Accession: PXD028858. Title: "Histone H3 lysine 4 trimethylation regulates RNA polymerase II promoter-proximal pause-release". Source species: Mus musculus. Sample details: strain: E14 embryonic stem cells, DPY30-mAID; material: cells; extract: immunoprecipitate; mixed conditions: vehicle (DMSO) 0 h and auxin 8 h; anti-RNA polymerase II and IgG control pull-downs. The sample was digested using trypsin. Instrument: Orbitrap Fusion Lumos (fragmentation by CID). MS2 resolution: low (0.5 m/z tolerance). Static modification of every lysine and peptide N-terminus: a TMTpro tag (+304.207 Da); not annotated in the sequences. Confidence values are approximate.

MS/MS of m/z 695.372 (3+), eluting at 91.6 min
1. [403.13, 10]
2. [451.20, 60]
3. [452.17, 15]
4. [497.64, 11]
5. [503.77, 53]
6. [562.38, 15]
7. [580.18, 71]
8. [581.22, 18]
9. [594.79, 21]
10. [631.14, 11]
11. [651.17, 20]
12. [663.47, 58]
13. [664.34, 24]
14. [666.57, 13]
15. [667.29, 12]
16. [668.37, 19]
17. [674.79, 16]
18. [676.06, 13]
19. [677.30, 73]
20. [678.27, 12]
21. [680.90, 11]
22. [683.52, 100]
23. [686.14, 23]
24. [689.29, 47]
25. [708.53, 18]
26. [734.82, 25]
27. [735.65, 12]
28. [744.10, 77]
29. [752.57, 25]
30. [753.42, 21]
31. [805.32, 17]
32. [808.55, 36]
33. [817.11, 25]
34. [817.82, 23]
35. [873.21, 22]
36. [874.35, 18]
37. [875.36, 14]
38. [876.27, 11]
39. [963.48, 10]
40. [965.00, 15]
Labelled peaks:
ion	m/z
y1+ +K	451.20
y2+ +E	580.18
y3+ +A	651.17
y5+ +AT(-h2o)	805.32
y5++	403.13
b7++	497.64
b14-H2O++	808.55
p-H2O+++	689.29
y1+ 13C	452.17
Candidate peptides:
  GETTTEAVDAAT(-h2o)AEK - 0.40
  GETTTEAVD(-h2o)AATAEK - 0.30
Too few site-determining ions to place the modification firmly.